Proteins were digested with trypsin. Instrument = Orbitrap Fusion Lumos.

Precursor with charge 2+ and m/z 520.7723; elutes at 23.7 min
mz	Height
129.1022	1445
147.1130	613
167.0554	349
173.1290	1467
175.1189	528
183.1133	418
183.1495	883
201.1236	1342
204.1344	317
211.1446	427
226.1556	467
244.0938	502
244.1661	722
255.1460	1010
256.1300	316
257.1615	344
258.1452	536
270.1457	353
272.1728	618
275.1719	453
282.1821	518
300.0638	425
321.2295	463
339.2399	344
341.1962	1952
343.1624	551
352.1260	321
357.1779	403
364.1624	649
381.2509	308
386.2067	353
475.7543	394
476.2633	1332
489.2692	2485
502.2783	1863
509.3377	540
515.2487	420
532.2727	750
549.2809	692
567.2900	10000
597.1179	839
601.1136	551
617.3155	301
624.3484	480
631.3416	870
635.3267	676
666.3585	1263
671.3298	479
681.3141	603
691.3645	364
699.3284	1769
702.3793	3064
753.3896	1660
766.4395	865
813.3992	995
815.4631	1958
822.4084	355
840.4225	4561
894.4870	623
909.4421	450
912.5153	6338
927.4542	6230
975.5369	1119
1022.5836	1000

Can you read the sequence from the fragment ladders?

For precursor m/z 520.7723 and charge 2+: neutral mass 1039.530 Da.

The y ions, taken from the C-terminus, build up from water plus a proton (19.018):
y1 147.1130: +128.0952 = K
y2 204.1344: +57.0214 = G
y3 341.1962: +137.0618 = H
y5 567.2900: +226.0938 = a gap that could be E + P
y6 666.3585: +99.0685 = V
y7 753.3896: +87.0311 = S
y8 840.4225: +87.0329 = S
y9 927.4542: +87.0317 = S
Intact peptide (MH+) less the final y ion: 113.08 = L/I

Combined: LSSSV{226.0938}HGK. These steps give only the mass of each gap. L stands for leucine or isoleucine, which have the same mass.

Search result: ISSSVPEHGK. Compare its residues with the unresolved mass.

226.0938 Da is PE, whose residues add up to 226.095.
Total: 1039.530 Da calculated, 1039.530 Da from the precursor.

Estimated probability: 99%
Peak assignments: y1 at 147.1130, y2 at 204.1344, y3 at 341.1962, y5 at 567.2900, y6 at 666.3585, y7 at 753.3896, y8 at 840.4225, y9 at 927.4542, b2 at 201.1236, y1-H2O at 129.1022, y5-H2O at 549.2809, y8-H2O at 822.4084, y9-H2O at 909.4421, b2-H2O at 183.1133, b3-H2O at 270.1457, b4-H2O at 357.1779, a2 at 173.1290, internal-PEH at 364.1624
Further peaks fit a co-eluting peptide: KPIAVQEQK [z=2] - b2 at 226.1556, y2 at 275.1719, b3 at 339.2399, y4 at 532.2727, y5 at 631.3416, y6 at 702.3793, y7 at 815.4631, y8 at 912.5153